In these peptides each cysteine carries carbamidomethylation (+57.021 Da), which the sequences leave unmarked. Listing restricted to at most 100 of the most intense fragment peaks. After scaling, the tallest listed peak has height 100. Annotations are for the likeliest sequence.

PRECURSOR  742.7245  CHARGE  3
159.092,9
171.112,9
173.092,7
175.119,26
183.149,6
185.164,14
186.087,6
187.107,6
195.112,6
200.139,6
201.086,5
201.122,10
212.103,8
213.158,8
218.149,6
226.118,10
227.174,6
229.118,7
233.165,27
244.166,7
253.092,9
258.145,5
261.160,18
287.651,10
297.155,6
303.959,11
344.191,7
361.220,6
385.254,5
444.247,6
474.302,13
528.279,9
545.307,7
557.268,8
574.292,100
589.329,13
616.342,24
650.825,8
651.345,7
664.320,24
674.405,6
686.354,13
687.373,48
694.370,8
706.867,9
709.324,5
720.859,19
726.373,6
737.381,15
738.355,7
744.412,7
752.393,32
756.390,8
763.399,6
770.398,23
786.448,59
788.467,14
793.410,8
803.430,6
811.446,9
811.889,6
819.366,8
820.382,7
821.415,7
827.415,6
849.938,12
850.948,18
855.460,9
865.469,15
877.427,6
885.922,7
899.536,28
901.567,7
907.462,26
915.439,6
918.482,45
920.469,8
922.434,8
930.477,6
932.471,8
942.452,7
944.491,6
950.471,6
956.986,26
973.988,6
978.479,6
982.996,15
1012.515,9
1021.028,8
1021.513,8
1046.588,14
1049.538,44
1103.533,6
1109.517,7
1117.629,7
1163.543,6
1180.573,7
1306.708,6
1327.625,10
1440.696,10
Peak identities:
m/z 175.12: y1
m/z 185.16: int LV-CO
m/z 186.09: int GQ
m/z 201.12: int DL-CO
m/z 212.10: int PN
m/z 213.16: int LV
m/z 229.12: int DL
m/z 233.17: int FL-CO
m/z 261.16: int FL
m/z 287.65: y5++
m/z 297.16: b3-NH3
m/z 344.19: y6++
m/z 528.28: b5
m/z 557.27: y5-NH3
m/z 574.29: y5
m/z 664.32: b12++
m/z 687.37: y6
m/z 720.86: b13++
m/z 770.40: b14++
m/z 786.45: y7
m/z 793.41: y14++
m/z 849.94: y15++
m/z 877.43: b8
m/z 899.54: y8
m/z 907.46: y16++
m/z 932.47: b17++
m/z 956.99: y17++
m/z 978.48: b9
m/z 1012.52: y18-NH3++
m/z 1021.03: y18++
m/z 1046.59: y9
m/z 1049.54: y19++
m/z 1109.52: b10
m/z 1117.63: y10
m/z 1163.54: b11-NH3
m/z 1180.57: b11
m/z 1327.63: b12
m/z 1440.70: b13
Putative peptide: KGQVDLVDTMAFLVIPNSTR with a sodium ion in place of a proton (+21.982 Da) (unlocalised) [0.90]

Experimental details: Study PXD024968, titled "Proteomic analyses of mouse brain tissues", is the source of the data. organism=Mus musculus. Cleavage enzyme: trypsin. Instrument: Q Exactive HF, HCD.